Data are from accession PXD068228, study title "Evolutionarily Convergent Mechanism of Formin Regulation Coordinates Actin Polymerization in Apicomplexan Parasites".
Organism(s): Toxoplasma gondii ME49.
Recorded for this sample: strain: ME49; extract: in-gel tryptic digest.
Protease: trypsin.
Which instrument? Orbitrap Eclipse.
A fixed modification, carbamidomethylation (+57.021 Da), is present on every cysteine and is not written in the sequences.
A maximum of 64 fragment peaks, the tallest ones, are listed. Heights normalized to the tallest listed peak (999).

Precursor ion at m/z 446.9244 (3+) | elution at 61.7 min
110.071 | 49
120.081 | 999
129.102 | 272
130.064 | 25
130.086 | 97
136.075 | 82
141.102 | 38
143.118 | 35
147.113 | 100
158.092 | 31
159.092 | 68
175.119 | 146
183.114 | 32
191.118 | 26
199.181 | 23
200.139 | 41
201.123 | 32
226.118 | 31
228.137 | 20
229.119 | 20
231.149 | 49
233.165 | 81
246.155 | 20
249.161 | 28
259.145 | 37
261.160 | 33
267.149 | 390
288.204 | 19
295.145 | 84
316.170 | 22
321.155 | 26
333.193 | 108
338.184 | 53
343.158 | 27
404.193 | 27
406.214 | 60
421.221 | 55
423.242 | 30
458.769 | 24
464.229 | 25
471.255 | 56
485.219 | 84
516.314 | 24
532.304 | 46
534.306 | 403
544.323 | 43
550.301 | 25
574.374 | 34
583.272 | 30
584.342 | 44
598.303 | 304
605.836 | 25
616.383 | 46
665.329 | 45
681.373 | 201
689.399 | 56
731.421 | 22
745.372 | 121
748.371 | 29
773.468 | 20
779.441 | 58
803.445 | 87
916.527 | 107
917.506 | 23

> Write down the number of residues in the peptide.
Its length is 10 residues.

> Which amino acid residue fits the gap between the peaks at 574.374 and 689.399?
The observed gap, 115.025, agrees with the residue mass of aspartate (D), 115.027.

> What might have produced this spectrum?
KFFLNDKLWK (0.99)

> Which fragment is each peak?
120.081 (immonium F), 129.102 (y(1)-H2O), 130.086 (y(1)-NH3), 147.113 (y(1)), 159.092 (immonium W), 259.145 (b(2)-NH3), 316.170 (y(2)-NH3), 333.193 (y(2)), 406.214 (b(3)-NH3), 423.242 (b(3)), 458.769 (y(7)²⁺), 471.255 (int(LNDK)), 532.304 (y(8)²⁺), 574.374 (y(4)), 605.836 (y(9)²⁺), 689.399 (y(5)), 748.371 (b(6)-NH3), 803.445 (y(6)), 916.527 (y(7))

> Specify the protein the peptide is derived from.
Rhoptry neck protein RON8 (RON8, S8F1T4), residues 1158 to 1167.

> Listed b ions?
b3.

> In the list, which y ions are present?
y1, y2, y4, y5, y6, y7, y8 and y9.

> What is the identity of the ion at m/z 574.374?
The peak at m/z 574.374 is the ion y(4), which here means the last 4 residues (KLWK), charge 1+.